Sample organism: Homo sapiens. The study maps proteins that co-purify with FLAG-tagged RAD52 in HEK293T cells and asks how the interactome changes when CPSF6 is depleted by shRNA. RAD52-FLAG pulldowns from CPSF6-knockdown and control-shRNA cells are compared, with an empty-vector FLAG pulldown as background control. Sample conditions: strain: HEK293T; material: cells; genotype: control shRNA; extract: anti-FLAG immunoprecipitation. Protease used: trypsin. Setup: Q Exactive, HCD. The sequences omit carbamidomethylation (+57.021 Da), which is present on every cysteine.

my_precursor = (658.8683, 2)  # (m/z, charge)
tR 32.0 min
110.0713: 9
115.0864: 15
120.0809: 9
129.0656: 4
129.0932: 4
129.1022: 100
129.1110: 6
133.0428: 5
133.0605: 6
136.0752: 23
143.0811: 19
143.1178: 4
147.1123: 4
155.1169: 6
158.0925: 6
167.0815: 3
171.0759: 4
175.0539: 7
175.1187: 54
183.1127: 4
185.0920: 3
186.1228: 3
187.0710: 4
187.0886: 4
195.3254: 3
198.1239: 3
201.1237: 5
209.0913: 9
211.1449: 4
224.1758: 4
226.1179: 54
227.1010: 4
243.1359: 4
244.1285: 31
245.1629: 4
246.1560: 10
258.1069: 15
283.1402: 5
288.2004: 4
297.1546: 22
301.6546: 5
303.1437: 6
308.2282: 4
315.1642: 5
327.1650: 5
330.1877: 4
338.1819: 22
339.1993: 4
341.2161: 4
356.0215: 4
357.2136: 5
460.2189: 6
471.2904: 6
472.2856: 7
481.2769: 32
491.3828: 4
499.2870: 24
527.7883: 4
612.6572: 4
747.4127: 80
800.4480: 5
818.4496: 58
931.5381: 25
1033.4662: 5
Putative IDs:
1. AADKLAPAQYIR, probability 99%
Formula: C59H97N17O17; Monoisotopic mass: 1315.7248 Da; Mass error: -2.1 ppm; Cleavages seen: 7 of 11; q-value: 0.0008; Source protein: SNW domain-containing protein 1 (SNW1, Q13573); Neutral mass: 1315.722 Da; Residues whose order the peaks leave open: P7-Y10
Fragment assignments:
* 175.1187 = y1 +R
* 288.2004 = y2 +I
* 747.4127 = y6
* 818.4496 = y7 +A
* 931.5381 = y8 +L
* 143.0811 = b2 +AA
* 258.1069 = b3 +D
* 499.2870 = b5 +KL
* 158.0925 = y1-NH3
* 481.2769 = b5-H2O
* 115.0864 = a2
* 471.2904 = a5
* 187.0710 = internal-AD
* 244.1285 = internal-DK
* 297.1546 = internal-PAQ
* 315.1642 = internal-ADK
* 357.2136 = internal-DKL
* 460.2189 = internal-PAQY
* 136.0752 = immonium Y